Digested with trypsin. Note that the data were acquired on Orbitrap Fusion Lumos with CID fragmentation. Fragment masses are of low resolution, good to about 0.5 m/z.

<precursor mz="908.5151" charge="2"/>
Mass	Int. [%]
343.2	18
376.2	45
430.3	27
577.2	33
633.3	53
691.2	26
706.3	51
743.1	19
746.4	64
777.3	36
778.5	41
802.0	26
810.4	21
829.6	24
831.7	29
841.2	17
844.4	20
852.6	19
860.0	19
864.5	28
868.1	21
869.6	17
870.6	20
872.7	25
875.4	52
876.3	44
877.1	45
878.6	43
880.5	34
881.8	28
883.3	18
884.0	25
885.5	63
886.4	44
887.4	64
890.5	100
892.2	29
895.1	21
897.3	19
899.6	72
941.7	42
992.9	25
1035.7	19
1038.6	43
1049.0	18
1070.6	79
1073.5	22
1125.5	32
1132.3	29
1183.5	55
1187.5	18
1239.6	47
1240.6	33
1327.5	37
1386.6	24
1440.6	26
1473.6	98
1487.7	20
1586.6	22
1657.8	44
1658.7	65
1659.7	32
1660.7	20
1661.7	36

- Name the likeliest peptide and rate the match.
  (+229.16)-ISFNSYELGSLK(+229.16) 99%

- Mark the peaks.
  b1 (343.2), y1 (376.2), b2 (430.3), b3 (577.2), y4 (633.3), b4 (691.2), y5 (746.4), b5 (778.5), y6 (875.4), precursor-H2O++ (899.6), y7 (1038.6), b7 (1070.6), y8 (1125.5), b8 (1183.5), y9 (1239.6), b10 (1327.5), y10 (1386.6), b11 (1440.6), y11 (1473.6)

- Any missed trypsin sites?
  None present.

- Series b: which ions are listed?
  b1, b2, b3, b4, b5, b7, b8, b10 and b11.